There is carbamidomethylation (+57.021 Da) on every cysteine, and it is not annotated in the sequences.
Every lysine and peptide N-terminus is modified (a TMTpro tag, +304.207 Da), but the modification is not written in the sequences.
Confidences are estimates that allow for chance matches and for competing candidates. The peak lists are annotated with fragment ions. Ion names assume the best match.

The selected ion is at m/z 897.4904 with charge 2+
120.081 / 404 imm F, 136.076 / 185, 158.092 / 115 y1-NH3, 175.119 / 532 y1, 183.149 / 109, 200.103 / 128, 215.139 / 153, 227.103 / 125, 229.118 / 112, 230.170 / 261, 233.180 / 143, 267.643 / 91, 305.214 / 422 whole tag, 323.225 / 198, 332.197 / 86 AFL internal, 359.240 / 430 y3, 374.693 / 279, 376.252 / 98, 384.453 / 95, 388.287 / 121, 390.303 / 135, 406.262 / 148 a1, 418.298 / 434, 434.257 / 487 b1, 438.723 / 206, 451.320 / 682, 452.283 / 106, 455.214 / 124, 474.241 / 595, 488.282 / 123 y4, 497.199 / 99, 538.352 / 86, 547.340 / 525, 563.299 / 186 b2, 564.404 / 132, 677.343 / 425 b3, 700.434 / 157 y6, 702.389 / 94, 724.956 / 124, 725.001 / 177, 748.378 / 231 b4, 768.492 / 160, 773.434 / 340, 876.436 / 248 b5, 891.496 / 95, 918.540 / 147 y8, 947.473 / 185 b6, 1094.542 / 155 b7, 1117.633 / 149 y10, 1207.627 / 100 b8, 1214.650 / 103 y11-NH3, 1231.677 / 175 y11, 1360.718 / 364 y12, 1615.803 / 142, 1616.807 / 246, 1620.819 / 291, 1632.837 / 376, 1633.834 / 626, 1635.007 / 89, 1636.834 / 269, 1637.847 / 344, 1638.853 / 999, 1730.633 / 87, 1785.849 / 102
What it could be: {"EENAQAFLVELAR": "99%"}
Modifications: only the fixed ones
Elemental formula: C73[13C]7H129N19[15N]2O25
Bonds covered: 11 of 12
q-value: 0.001
Source protein: PNMA family member 3 (Pnma3, D3Z8Y9)
Location: 59-71
Observed mass: 1792.966 Da
Stretches of unproven order: L11-A12

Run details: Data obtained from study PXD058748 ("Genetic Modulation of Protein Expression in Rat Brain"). Species sampled: Rattus norvegicus. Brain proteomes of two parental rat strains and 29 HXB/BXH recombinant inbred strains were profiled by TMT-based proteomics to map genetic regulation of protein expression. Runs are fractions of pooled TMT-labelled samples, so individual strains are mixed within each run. Experimental condition: material: whole brain. Proteolysis was carried out with trypsin. MS instrument: Orbitrap Fusion | fragmentation: HCD.